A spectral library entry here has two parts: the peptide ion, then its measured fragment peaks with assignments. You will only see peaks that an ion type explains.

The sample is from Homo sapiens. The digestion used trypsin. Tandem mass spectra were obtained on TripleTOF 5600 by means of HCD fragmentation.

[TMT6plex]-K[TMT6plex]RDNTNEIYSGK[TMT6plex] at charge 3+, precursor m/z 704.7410
[136.0758, 11] = immonium Y
[230.1703, 100] = whole tag
[376.2772, 18] = y1
[421.2701, 8] = b3-NH3++
[433.2990, 22] = y2
[520.3309, 28] = y3
[585.8376, 10] = b6-NH3++
[594.3490, 12] = b6++
[650.3569, 19] = b7-NH3++
[658.8701, 27] = b7++
[683.3950, 28] = y4
[699.0648, 13] = precursor-NH3+++
Certainty: very high, 99%

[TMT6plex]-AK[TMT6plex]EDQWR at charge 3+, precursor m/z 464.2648
[112.0867, 6] = immonium R-NH3
[158.0922, 17] = y1-NH3
[159.0917, 25] = immonium W
[175.1188, 52] = y1
[230.1703, 100] = whole tag
[273.2119, 6] = a1
[301.2084, 7] = b1
[451.7726, 44] = b4++
[489.2581, 26] = y3
[515.8009, 7] = b5++
[516.3035, 7] = b5++ 13C
Certainty: very high, 98%

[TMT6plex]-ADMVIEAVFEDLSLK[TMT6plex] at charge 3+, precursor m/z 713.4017
[120.0804, 44] = immonium F
[230.1700, 100] = whole tag
[301.2095, 6] = b1
[376.2762, 62] = y1
[392.1443, 6] = internal FED
[416.2356, 15] = b2
[489.3601, 11] = y2
[547.2737, 17] = b3
[576.3920, 14] = y3
[646.3443, 37] = b4
[759.4271, 23] = b5
[804.5082, 5] = y5
[888.4709, 24] = b6
[959.5073, 15] = b7
Certainty: very high, 99%